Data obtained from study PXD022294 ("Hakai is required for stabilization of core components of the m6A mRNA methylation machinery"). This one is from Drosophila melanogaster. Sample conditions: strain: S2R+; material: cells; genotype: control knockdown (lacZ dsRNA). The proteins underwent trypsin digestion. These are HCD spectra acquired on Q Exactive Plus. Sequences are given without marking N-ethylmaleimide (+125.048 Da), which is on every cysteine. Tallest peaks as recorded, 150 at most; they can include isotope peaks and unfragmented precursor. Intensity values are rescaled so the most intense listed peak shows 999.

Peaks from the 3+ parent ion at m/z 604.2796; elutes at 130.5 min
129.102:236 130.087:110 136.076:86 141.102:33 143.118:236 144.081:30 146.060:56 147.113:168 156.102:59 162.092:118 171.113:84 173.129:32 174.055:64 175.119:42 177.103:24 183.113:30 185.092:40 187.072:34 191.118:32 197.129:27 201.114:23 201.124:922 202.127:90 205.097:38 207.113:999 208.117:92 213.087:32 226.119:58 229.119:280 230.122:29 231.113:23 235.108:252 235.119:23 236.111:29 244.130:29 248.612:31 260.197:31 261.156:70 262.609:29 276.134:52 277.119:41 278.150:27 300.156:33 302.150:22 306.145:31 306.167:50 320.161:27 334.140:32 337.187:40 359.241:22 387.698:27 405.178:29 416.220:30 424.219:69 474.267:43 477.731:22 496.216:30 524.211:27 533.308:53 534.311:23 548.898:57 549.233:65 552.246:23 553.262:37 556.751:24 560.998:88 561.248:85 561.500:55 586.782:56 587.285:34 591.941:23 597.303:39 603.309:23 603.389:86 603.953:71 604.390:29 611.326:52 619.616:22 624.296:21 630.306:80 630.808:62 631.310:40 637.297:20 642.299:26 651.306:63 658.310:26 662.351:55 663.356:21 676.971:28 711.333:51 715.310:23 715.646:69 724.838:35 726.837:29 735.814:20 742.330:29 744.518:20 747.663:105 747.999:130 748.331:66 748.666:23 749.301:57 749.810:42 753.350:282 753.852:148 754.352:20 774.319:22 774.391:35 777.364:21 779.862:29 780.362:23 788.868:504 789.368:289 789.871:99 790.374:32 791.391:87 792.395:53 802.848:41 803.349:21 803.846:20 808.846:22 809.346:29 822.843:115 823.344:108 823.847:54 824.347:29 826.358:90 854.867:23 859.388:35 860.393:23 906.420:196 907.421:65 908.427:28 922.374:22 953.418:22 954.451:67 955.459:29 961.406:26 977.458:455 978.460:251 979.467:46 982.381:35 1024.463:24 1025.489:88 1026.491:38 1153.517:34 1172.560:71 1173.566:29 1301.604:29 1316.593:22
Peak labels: 147.113 y1, 261.156 y2, 424.219 y3, 553.262 y4, 624.296 y5, 711.333 y6, 826.358 y7, 954.451 y8, 477.731 y8(2+), 1025.489 y9, 1172.560 y10, 586.782 y10(2+), 1301.604 y11, 651.306 y11(2+), 724.838 y12(2+), 753.350 y13(2+), 788.868 y14(2+), 235.108 b2, 306.145 b3, 129.102 y1-H2O, 130.087 y1-NH3, 244.130 y2-NH3, 642.299 y11-H2O(2+), 779.862 y14-H2O(2+), 207.113 a2, 278.150 a3, 276.134 int(FAG), 334.140 int(GFE), 405.178 int(AGFE), 136.076 imm. Y, 208.117 a2 isotope, 236.111 b2 isotope, 587.285 y10(2+) isotope, 753.852 y13(2+) isotope, 754.352 y13(2+) 2nd isotope, 780.362 y14-H2O(2+) isotope, 789.368 y14(2+) isotope, 789.871 y14(2+) 2nd isotope, 790.374 y14(2+) 3rd isotope, 955.459 y8 isotope, 1026.491 y9 isotope, 1173.566 y10 isotope
Plausible peptides:
1) SFAGFEFAKDSAEYNK, 99%
PTMs: none
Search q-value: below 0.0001
From protein: Protein DEK (Dek, Q8T0D3)
Protein's organism: Drosophila melanogaster
Order taken from the database: S1-F2